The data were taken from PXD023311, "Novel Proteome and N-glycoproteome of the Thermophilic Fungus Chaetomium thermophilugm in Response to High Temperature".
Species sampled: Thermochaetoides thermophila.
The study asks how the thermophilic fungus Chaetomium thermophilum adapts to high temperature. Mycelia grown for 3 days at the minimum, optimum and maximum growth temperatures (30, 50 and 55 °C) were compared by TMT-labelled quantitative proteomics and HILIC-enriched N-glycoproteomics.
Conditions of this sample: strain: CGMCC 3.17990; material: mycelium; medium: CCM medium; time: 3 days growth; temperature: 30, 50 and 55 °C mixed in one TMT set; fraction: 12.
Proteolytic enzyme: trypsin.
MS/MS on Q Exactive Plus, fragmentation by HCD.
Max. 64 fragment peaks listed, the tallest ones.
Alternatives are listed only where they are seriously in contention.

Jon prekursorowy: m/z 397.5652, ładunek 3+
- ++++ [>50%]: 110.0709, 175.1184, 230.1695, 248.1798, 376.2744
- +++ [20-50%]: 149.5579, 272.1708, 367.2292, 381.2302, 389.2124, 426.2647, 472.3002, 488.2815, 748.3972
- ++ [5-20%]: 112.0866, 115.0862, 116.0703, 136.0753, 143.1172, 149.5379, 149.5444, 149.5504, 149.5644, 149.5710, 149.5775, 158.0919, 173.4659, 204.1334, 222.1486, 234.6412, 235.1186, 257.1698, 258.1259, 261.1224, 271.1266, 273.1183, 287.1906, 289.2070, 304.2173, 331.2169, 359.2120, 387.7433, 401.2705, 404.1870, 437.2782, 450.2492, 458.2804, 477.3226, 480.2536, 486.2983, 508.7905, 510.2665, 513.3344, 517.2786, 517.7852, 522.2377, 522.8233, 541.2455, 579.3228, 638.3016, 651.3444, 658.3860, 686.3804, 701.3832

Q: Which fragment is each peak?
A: y1 +R at 175.1184, y3 +VD at 389.2124, y4 +V at 488.2815, y5 +Y at 651.3444, y6 +P at 748.3972, b1 +[TMT6plex]-G at 287.1906, b2 2+ +R at 222.1486, b7 2+ at 508.7905, y1-NH3 at 158.0919, y2-NH3 at 273.1183, b2-NH3 at 426.2647, b4-NH3 at 686.3804, R-NH3 immonium at 112.0866, Y immonium at 136.0753, intact tag at 230.1695

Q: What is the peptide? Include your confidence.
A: [TMT6plex]-GRPYVVDR
Posterior probability: 99%